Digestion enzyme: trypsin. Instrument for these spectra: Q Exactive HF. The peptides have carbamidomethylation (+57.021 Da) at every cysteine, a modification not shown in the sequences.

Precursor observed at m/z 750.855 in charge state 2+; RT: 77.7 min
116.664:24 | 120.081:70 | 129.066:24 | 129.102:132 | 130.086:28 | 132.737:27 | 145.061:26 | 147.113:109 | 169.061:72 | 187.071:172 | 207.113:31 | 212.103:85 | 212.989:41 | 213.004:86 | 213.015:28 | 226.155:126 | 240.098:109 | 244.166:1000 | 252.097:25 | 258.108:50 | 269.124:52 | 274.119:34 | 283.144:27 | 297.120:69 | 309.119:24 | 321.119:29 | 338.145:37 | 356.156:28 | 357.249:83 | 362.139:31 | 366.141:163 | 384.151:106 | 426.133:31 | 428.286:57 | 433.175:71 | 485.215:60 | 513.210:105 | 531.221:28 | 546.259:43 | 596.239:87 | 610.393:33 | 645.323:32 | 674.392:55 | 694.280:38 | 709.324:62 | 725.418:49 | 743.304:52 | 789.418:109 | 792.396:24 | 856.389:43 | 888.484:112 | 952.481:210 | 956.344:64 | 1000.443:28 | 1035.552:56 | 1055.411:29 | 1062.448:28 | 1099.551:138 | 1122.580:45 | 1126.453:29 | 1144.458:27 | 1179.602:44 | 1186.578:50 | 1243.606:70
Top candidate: EGAGSFFDM[+31.9898]VAIPK
Certainty: highly likely
Modified residues: dioxidation on M9 | Calculated mass: 1499.6966 Da | Bonds covered: 9 of 13 | Precursor neutral mass: 1499.695 Da
Annotated peaks: imm. F (120.08); internal-GA (129.07); y1-18 (129.10); y1-17 (130.09); internal-GS (145.06); y1 (147.11); b2-18 (169.06); b2 (187.07); y2-18 (226.16); b3-18 (240.10); y2 (244.17); b3 (258.11); b4-18 (297.12); y3 (357.25); b5-18 (384.15); internal-FDM[+31.9898] (426.13); y4 (428.29); b6-18 (531.22); y8 (952.48); b9-18 (956.34); b10-18 (1055.41); y9 (1099.55); b11-18 (1126.45); b11 (1144.46); y10 (1186.58); y11 (1243.61)